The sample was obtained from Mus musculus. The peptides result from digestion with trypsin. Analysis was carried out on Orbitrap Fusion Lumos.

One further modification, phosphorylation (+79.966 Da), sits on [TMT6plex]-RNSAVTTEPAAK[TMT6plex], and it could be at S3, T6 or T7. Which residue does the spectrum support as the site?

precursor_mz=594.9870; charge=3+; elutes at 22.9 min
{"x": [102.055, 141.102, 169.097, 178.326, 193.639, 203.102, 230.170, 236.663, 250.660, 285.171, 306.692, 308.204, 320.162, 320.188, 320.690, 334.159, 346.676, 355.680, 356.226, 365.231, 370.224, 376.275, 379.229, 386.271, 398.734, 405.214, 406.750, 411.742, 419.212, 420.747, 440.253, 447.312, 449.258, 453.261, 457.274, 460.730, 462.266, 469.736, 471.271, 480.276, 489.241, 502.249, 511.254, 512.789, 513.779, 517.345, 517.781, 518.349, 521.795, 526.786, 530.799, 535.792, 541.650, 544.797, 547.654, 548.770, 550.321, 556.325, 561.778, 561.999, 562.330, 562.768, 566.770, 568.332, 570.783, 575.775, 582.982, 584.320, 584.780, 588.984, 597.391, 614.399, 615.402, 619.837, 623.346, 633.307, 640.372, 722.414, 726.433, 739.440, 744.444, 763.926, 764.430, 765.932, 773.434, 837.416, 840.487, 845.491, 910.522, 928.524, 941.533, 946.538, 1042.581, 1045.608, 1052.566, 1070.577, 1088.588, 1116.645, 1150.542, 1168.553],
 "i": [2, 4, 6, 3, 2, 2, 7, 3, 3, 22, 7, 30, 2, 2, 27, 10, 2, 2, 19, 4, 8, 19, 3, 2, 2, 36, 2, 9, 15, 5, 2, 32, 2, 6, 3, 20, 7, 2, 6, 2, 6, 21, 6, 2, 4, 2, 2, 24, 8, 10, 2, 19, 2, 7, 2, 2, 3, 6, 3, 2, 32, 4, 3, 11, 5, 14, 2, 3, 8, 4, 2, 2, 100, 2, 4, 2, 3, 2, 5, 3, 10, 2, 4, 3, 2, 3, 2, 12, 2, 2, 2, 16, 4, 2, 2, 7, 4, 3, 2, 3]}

[TMT6plex]-RNS[Phospho]AVTTEPAAK[TMT6plex], modified at S3. Ion(s) b3(2+) at 334.159, b5(2+) at 419.212 and y7 at 946.538: match for S3, no match for T6. The ions b5(2+) at 419.212, y6 at 845.491 and y7 at 946.538 fit S3 and not T7.

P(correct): 0.99
Ions assigned:
- imm(E), 102.055
- PA-CO internal, 141.102
- PA internal, 169.097
- b1(2+), 193.639
- TT internal, 203.102
- tag ion, 230.170
- b2(2+), 250.660
- b3-H3PO4(2+), 285.171
- y4(2+), 308.204
- b4-H3PO4(2+), 320.690
- b3(2+), 334.159
- b5-H3PO4(2+), 370.224
- y1, 376.275
- b1, 386.271
- b5(2+), 419.212
- b6-H3PO4(2+), 420.747
- y2, 447.312
- b6-H2O(2+), 460.730
- b6(2+), 469.736
- b7-H3PO4(2+), 471.271
- b7-H2O(2+), 511.254
- y3, 518.349
- b8-H3PO4(2+), 535.792
- parent-H3PO4(3+), 562.330
- b8-H2O(2+), 575.775
- b9-H3PO4(2+), 584.320
- b8(2+), 584.780
- parent-H2O(3+), 588.984
- y4-H2O, 597.391
- y4, 615.402
- b10-H3PO4(2+), 619.837
- b9(2+), 633.307
- b4-H3PO4, 640.372
- y5-H2O, 726.433
- b5-H3PO4, 739.440
- y5, 744.444
- b5, 837.416
- b6-H3PO4, 840.487
- y6, 845.491
- y7-H2O, 928.524
- b7-H3PO4, 941.533
- y7, 946.538
- y8, 1045.608
- b8-H3PO4, 1070.577
- y9, 1116.645
- b8-H2O, 1150.542
- b8, 1168.553